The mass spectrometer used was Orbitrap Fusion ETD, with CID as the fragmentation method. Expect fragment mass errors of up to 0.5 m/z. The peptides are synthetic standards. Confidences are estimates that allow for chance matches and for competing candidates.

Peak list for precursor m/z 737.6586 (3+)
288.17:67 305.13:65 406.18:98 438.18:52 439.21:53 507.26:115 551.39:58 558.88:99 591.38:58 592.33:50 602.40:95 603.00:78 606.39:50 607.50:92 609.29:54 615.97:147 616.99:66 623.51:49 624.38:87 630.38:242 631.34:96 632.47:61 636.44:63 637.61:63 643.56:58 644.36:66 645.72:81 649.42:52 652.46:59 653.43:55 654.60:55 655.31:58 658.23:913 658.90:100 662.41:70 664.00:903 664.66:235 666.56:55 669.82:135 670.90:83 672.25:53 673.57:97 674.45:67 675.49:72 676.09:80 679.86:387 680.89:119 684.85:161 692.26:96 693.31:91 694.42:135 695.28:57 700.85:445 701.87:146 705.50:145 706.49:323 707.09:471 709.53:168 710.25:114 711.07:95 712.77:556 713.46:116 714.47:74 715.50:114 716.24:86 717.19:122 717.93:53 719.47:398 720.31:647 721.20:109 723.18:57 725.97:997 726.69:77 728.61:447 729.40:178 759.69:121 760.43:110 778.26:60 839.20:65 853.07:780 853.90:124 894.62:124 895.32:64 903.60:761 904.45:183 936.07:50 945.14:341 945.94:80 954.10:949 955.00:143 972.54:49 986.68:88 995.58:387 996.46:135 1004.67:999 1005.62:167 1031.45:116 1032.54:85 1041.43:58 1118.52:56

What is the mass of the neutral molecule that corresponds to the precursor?
2209.954 Da, calculated as (m/z − 1.00728) × 3.

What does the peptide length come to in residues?
Its length is 18 residues.

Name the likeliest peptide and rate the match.
MHEEAYNKLNQC[+57.0215]WTTTQG, confident, 99%

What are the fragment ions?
{"305.13": "y3", "406.18": "y4", "507.26": "y5", "725.97": "y12^2+", "558.88": "b9^2+", "615.97": "b10^2+", "679.86": "b11^2+", "759.69": "b12^2+", "853.07": "b13^2+", "903.60": "b14^2+", "954.10": "b15^2+", "1004.67": "b16^2+", "712.77": "b17^3+", "288.17": "y3-NH3", "894.62": "b14-H2O^2+", "945.14": "b15-H2O^2+", "995.58": "b16-H2O^2+"}

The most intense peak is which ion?
m/z 1004.67 is assigned as b16^2+, that is, the first 16 residues (MHEEAYNKLNQCWTTT), charge 2+.

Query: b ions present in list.
b9, b10, b11, b12, b13, b14, b15, b16 and b17.